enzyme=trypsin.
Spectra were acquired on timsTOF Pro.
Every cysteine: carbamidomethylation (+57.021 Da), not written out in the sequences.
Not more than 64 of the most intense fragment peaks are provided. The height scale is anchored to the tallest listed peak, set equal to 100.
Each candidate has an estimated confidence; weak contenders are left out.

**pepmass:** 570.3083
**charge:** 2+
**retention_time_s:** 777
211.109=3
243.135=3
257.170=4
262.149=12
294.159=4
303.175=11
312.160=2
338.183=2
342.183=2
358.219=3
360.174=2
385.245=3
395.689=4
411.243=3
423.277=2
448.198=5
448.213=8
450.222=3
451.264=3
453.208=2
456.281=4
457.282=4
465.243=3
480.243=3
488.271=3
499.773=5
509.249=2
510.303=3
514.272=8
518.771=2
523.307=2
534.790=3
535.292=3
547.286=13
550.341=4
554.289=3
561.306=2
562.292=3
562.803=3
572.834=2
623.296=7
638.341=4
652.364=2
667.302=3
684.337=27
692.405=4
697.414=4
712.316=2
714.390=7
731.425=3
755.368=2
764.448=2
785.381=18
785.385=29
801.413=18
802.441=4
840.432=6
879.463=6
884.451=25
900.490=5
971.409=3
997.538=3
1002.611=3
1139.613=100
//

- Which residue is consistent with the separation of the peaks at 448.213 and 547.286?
  Delta = 99.073; match: valine (V) (residue mass 99.068).

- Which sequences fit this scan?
  * AAIVTHVADSR	99%

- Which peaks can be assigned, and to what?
  y2 262.149, int VTH 338.183, int AIVT 385.245, y4 448.213, int IVTH 451.264, b5 456.281, y10 2+ 534.790, y10 2+ isotope 535.292, y5 547.286, p-H2O 2+ 561.306, y6 684.337, b7 692.405, y7 785.385, y8 884.451, y9 997.538, p 1139.613

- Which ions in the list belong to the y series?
  y2, y4, y5, y6, y7, y8, y9 and y10.

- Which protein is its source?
  O-acetylhomoserine/O-acetylserine sulfhydrylase (Amuc_0790, B2UQ89), residues 370 to 380.